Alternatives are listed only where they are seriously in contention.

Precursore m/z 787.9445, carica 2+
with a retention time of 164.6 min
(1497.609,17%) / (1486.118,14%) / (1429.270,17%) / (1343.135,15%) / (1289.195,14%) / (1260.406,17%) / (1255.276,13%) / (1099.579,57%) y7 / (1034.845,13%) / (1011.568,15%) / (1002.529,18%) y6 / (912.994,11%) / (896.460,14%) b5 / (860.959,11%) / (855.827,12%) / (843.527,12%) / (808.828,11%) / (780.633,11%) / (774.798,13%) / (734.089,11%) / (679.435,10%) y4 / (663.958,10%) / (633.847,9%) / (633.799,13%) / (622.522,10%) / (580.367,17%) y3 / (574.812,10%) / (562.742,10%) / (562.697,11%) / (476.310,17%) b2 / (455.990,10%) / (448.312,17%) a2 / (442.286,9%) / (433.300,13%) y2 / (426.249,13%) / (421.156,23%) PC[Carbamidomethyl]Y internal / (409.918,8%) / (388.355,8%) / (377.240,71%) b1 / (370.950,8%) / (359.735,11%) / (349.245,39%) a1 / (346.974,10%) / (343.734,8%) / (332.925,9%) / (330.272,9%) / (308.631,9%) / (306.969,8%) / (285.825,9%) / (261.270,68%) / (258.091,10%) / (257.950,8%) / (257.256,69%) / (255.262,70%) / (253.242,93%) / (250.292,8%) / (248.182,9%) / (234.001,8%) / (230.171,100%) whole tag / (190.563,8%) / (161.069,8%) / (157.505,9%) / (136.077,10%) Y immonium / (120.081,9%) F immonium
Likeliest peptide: [TMT6plex]-FVPC[Carbamidomethyl]YVFGK[TMT6plex]
Estimated confidence: 99%
PTMs: a TMT 6/10/11-plex tag on the N-terminus, carbamidomethylation on C4 and a TMT 6/10/11-plex tag on K9
Precursor error: +0.8 ppm
Cleavages seen: 6 of 8
Observed mass: 1573.874 Da

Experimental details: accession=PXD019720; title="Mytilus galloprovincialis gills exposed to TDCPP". Species of origin: Mytilus galloprovincialis. Sample details: run type: fraction series; material: gills; mixed conditions: control, solvent control (acetone) and TDCPP 10 µg/L at 7 and 28 days; extract: high pH reversed-phase peptide fraction; fraction: fraction 8. Protease for the digest: trypsin. Measured on LTQ Orbitrap Elite.